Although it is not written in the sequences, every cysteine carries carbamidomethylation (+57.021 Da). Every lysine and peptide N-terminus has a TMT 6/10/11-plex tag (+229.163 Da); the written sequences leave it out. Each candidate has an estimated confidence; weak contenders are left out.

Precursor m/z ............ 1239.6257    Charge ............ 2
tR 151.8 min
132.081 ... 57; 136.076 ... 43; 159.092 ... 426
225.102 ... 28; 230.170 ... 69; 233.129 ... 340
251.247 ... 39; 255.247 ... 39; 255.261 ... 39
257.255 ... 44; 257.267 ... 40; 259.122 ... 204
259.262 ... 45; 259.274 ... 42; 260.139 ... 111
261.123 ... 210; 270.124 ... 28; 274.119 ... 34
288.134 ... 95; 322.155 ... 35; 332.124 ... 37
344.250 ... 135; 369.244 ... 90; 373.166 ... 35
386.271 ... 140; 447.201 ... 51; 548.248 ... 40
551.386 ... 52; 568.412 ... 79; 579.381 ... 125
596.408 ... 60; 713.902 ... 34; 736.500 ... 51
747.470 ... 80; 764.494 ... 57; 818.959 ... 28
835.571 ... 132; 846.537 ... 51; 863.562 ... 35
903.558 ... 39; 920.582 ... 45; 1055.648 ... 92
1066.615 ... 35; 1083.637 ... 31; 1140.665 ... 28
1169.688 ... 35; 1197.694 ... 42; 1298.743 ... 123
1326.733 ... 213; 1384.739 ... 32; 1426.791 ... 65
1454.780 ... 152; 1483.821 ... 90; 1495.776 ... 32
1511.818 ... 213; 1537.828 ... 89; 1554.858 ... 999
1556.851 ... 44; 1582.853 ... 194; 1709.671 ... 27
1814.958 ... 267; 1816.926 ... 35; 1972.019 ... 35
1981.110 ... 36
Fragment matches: [(136.076, "imm. Y"), (159.092, "imm. W"), (230.170, "tag ion"), (386.271, "b1"), (447.201, "int. PYW"), (548.248, "int. PYWT"), (568.412, "a3"), (579.381, "b3-NH3"), (596.408, "b3"), (736.500, "a5"), (747.470, "b5-NH3"), (764.494, "b5"), (835.571, "a6"), (846.537, "b6-NH3"), (863.562, "b6"), (903.558, "b7-NH3"), (920.582, "b7"), (1055.648, "a8"), (1066.615, "b8-NH3"), (1083.637, "b8"), (1140.665, "b9"), (1169.688, "a10"), (1197.694, "b10"), (1298.743, "a11"), (1326.733, "b11"), (1426.791, "a12"), (1454.780, "b12"), (1483.821, "a13"), (1511.818, "b13"), (1554.858, "a14"), (1582.853, "b14")]
Peptide matches: {"RPLPAVGYGGEQGAPYWTWSG": "near certain"}
PTMs: only the fixed ones
Calculated mass: 2477.2331 Da
Precursor error: +1.5 ppm
Intensity explained: 61%
Bonds covered: 12 of 20
Residues the ladder does not order: P2-L3, P4-A5, P15-G21

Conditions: The sample was obtained from Mytilus galloprovincialis. Sample conditions: material: oocytes; multiplexed conditions: seawater control, DMSO 1.5 M, ethylene glycol 1.5 M, each cryoprotectant with flash freezing or monitored slow freezing; fraction: 6. Proteins were cut into peptides with trypsin. Instrument: LTQ Orbitrap Elite.